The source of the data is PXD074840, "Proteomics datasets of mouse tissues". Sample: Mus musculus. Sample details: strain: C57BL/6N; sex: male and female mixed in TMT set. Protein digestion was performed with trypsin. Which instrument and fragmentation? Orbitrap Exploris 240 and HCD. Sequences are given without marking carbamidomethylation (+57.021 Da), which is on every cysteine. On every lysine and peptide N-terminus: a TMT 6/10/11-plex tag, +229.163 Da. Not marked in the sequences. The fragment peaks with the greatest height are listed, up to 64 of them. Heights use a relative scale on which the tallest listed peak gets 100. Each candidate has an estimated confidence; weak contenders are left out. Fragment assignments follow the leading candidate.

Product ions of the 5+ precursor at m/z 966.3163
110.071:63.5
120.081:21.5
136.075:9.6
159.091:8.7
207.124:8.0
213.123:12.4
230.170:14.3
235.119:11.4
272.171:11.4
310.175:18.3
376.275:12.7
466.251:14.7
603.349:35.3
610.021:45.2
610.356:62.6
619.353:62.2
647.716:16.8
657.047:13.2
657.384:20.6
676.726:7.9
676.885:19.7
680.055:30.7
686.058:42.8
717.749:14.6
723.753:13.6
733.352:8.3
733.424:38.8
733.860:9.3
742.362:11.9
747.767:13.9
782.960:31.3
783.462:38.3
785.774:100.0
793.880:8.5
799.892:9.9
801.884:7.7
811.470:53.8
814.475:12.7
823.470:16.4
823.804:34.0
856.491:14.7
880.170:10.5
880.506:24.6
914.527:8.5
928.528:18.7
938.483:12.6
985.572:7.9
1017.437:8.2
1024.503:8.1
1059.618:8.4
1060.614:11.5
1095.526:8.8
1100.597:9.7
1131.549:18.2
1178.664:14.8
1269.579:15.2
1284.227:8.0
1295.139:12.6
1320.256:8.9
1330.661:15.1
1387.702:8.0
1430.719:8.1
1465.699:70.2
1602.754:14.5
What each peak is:
y2 +PR	272.171
y4 +GH	466.251
y6 +FE	742.362
y8 +PV	938.483
y12	1269.579
y14 +PV	1465.699
y14++	733.352
y15 +H	1602.754
y15++	801.884
y20++	1095.526
b6++	603.349
b7++ +F	676.885
b8++ +L	733.424
b9++ +V	782.960
b10++ +G	811.470
b12++ +PH	928.528
b12+++	619.353
b13+++ +I	657.047
b14+++ +S	686.058
b15+++ +L	723.753
b17+++ +AD	785.774
b18+++ +L	823.470
b19++ +V	1284.227
b19+++	856.491
b20+++ +A	880.170
int(PH-CO)	207.124
int(PH)	235.119
imm H	110.071
imm F	120.081
intact tag	230.170
b13+++ M+1	657.384
y14++ M+1	733.860
b9++ M+1	783.462
b18+++ M+1	823.804
b20+++ M+1	880.506
Candidate sequences: {"FLQDKDFLVGPHISLADLVAITELMHPVGGGCPVFEGHPR": "99%"}
Modified residues: only the fixed ones; Formula: C215[13C]8H346N54[15N]2O59S2; Precursor mass error: +0.1 ppm; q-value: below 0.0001; Protein: Glutathione S-transferase theta-1 (Gstt1, Q64471); Position in protein: 151-190; Organism: Mus musculus; Measured neutral mass: 4826.545 Da; Residues the ladder does not order: F1-D6, P11-H12, A16-D17, I21-M25, P27-V28, G29-C32, P33-V34, F35-E36, G37-H38, P39-R40